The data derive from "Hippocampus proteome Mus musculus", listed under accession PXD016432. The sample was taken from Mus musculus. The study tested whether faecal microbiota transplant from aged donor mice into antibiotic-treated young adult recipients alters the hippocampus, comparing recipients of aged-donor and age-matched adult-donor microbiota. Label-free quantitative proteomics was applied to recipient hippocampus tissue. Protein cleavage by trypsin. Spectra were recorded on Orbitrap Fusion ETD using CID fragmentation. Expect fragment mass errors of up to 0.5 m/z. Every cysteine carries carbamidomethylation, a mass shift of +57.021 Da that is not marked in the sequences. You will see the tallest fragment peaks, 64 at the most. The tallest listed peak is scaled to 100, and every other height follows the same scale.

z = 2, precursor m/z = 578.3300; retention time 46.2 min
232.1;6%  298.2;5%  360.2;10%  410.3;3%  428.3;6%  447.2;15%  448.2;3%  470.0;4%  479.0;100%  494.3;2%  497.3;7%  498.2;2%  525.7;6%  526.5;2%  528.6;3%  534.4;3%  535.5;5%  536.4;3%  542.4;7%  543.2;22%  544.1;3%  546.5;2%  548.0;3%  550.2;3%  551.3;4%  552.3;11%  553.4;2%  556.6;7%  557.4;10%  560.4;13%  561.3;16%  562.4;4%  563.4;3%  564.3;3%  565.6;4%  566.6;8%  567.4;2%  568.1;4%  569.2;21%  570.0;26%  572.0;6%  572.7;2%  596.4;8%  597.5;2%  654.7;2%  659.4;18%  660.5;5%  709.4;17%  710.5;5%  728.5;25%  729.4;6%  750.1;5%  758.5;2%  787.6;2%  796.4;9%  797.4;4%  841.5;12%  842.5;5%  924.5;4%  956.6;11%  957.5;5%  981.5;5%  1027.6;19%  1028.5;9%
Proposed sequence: [Carbamyl]-GVPTVVISQGR
How sure: 90%
Error: +4.0 ppm
Bonds covered: 8 of 10
Protein: Dihydropyrimidinase-related protein 4 (Dpysl4, O35098)
Position in protein: 441-451
Peak annotations:
232.1;6%[y2]  298.2;5%[none]  360.2;10%[y3]  410.3;3%[none]  428.3;6%[none]  447.2;15%[y4]  448.2;3%[y4 M+1]  470.0;4%[none]  479.0;100%[y9++]  494.3;2%[none]  497.3;7%[b5]  498.2;2%[b5 M+1]  525.7;6%[none]  526.5;2%[none]  528.6;3%[none]  534.4;3%[none]  535.5;5%[none]  536.4;3%[none]  542.4;7%[none]  543.2;22%[y5-NH3]  544.1;3%[y5-NH3 M+1]  546.5;2%[none]  548.0;3%[none]  550.2;3%[none]  551.3;4%[none]  552.3;11%[none]  553.4;2%[none]  556.6;7%[none]  557.4;10%[none]  560.4;13%[y5]  561.3;16%[none]  562.4;4%[none]  563.4;3%[none]  564.3;3%[none]  565.6;4%[none]  566.6;8%[none]  567.4;2%[none]  568.1;4%[none]  569.2;21%[parent-H2O++]  570.0;26%[none]  572.0;6%[none]  572.7;2%[none]  596.4;8%[b6]  597.5;2%[b6 M+1]  654.7;2%[none]  659.4;18%[y6]  660.5;5%[y6 M+1]  709.4;17%[b7]  710.5;5%[b7 M+1]  728.5;25%[none]  729.4;6%[none]  750.1;5%[none]  758.5;2%[y7]  787.6;2%[none]  796.4;9%[b8]  797.4;4%[b8 M+1]  841.5;12%[y8-H2O]  842.5;5%[none]  924.5;4%[b9]  956.6;11%[y9]  957.5;5%[y9 M+1]  981.5;5%[b10]  1027.6;19%[none]  1028.5;9%[none]